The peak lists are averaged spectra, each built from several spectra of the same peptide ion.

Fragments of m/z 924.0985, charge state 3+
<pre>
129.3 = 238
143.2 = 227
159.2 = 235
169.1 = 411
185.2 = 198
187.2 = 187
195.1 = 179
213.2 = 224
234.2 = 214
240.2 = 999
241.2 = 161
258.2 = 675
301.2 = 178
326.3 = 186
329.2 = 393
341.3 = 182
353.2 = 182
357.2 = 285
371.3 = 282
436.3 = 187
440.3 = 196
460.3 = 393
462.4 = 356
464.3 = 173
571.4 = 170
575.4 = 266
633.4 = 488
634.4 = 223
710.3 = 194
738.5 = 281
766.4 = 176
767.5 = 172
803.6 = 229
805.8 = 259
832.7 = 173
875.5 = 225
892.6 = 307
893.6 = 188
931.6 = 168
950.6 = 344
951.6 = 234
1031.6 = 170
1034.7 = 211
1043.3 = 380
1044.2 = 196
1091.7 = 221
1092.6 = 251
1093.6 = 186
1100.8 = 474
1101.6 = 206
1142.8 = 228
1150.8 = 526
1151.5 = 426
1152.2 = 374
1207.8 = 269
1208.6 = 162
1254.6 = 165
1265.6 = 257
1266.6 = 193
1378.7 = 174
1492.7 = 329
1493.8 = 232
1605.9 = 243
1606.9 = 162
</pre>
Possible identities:
* VSAVLTN(+0.98)GQYMLNLDC(+57.02)DHYINNSK | moderate, 80%
* VSAVLTNGQ(+0.98)YMLNLDC(+57.02)DHYINNSK | very weak, 15%
The fragments leave the site open.
Annotation under the best match: 240.2 (b3-H2O), 258.2 (b3), 1150.8 (y9 or y19^2+), 633.4 (y10^2+), 1100.8 (y18^2+), 169.1 (b2-H2O), 1043.3 (y17^2+), 462.4 (y4), 950.6 (y15^2+), 1492.7 (y12), 357.2 (b4), 738.5 (y6), 1207.8 (y20^2+), 575.4 (y5), 805.8 (y20^3+), 1265.6 (y10), 1605.9 (y13), 159.2 (a2), 1493.8 (y12 isotope), 803.6 (y13^2+), 875.5 (y7), 1091.7 (y18-H2O^2+), 234.2 (y2), 1034.7 (b10 or y17-NH3^2+), 1266.6 (y10 isotope), 436.3 (b9^2+), 187.2 (b2), 1378.7 (y11), 571.4 (b6), 1606.9 (y13 isotope)

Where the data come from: Source organism: Zea mays. The fragments were produced by HCD. Fragment tolerance: 0.5 m/z.